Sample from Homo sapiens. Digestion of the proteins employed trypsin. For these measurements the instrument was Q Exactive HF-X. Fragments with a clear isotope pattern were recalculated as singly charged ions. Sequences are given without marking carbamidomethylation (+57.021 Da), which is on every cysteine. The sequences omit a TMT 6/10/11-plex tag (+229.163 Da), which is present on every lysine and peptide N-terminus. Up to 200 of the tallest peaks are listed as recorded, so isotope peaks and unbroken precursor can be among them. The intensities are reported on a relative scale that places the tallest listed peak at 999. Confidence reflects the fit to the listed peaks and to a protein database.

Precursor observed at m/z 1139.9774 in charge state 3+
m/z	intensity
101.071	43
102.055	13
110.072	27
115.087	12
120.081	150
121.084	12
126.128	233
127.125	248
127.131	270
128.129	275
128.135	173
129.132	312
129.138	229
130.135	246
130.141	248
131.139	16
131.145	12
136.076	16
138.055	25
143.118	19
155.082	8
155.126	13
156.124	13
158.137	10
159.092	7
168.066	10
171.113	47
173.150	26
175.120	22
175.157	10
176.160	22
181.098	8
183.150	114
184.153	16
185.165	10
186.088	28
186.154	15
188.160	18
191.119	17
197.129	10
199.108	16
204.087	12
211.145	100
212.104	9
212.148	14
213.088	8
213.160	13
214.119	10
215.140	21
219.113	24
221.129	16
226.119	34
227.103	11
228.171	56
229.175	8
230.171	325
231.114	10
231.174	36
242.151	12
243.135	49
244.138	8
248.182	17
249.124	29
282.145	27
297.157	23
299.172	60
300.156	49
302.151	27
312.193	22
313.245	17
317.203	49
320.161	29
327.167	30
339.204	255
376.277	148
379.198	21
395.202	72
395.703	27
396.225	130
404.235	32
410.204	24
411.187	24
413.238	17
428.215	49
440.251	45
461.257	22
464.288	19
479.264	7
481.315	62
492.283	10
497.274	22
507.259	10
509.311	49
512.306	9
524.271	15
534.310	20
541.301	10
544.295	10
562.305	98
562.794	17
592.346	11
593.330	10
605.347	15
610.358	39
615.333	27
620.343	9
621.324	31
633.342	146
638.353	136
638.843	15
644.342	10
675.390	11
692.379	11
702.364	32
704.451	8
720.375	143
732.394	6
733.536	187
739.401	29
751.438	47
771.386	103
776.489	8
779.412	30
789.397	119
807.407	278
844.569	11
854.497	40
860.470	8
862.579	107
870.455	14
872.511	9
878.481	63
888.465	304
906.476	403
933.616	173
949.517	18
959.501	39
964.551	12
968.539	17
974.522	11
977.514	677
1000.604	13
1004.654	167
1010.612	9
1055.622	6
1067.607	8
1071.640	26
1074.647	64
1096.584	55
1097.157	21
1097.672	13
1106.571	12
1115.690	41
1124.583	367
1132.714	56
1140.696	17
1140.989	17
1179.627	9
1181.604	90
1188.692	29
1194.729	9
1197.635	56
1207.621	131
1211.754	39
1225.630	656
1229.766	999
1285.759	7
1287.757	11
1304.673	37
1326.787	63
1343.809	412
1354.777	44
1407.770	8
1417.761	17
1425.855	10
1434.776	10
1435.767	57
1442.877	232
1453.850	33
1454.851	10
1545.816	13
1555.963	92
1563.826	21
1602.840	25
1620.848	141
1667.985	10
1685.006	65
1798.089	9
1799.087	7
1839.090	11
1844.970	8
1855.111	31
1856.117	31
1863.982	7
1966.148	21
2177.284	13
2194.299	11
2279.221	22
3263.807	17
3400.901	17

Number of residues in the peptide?
27 amino acid residues.

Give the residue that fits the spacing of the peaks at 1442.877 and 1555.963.
Delta = 113.086; match: leucine or isoleucine (L/I) (residue mass 113.084).

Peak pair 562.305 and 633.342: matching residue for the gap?
The residue matching the gap of 71.037 is alanine (A), residue mass 71.037.

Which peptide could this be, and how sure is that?
1. SSGTASSVAFTPLQGLEIVNPQAAEKK 0.99

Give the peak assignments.
1229.77  y7
977.51  b9
1225.63  b11
1343.81  y8
906.48  b8
1124.58  b10
230.17  intact tag
129.13  reporter
888.47  b8-H2O
807.41  b7
128.13  reporter
127.13  reporter
339.20  int(PLQ)
127.13  reporter
130.14  reporter
130.14  reporter
126.13  reporter
1442.88  y9
129.14  reporter
733.54  y2
933.62  y4
128.14  reporter
1004.65  y5
120.08  F immonium
376.28  y1
633.34  b5
720.38  b6
1620.85  b15
638.35  int(PLQGLE)
1207.62  b11-H2O
396.23  int(PLQG)
789.40  b7-H2O
183.15  int(PL-CO)
862.58  y3
211.15  int(PL)
562.31  b4
1555.96  y10
1685.01  y11
878.48  a8
1326.79  y8-NH3
299.17  int(LQG)
1435.77  b13
1132.71  y6
1197.64  a11
1096.58  a10
428.22  int(QGLE)
300.16  int(GLE)
243.14  int(LE)
317.20  b1
509.31  int(PLQGL)
171.11  int(VA)
440.25  int(TPLQ)
101.07  Q immonium
1115.69  y6-NH3
854.50  int(PQAAEK)
959.50  b9-H2O
1211.75  y7-H2O
1304.67  b12-H2O
231.17  intact tag 13C
226.12  int(PQ)
404.24  b2
702.36  b6-H2O
1855.11  y13
1856.12  y13 13C
779.41  a7
320.16  int(AFT)
249.12  int(FT)
186.09  int(QG)
282.15  int(GLE-H2O)
615.33  b5-H2O
302.15  int(AFT-H2O)
1602.84  b15-H2O
219.11  int(AF)
297.16  int(PQA)
312.19  int(TPL)
461.26  b3
1097.16  y16 2+
1563.83  b14
215.14  int(LE-CO)
1966.15  y14-NH3
534.31  a4
143.12  int(VA-CO)
949.52  a9
413.24  int(GLEI)
191.12  int(AF-CO)
1417.76  b13-H2O
221.13  int(FT-CO)
184.15  int(PL-CO) 13C
131.14  reporter
199.11  int(TP)
605.35  a5
212.15  int(PL) 13C
1545.82  b14-H2O
102.06  E immonium
213.16  int(IV)
131.15  reporter
121.08  F immonium 13C
1106.57  b10-H2O
242.15  int(LQ)
844.57  y3-H2O
692.38  a6
544.30  b4-H2O
214.12  int(VN)
231.11  int(FT-H2O)
1667.99  y11-NH3
1425.86  y9-NH3
185.17  int(IV-CO)
212.10  int(NP)
1798.09  y12
1407.77  a13
244.14  int(LE) 13C
181.10  int(TP-H2O)
1844.97  b17-H2O
1799.09  y12 13C

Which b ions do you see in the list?
b1, b2, b3, b4, b5, b6, b7, b8, b9, b10, b11, b13, b14 and b15.

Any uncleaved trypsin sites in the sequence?
Cleavage did not occur after K26; the total is 1.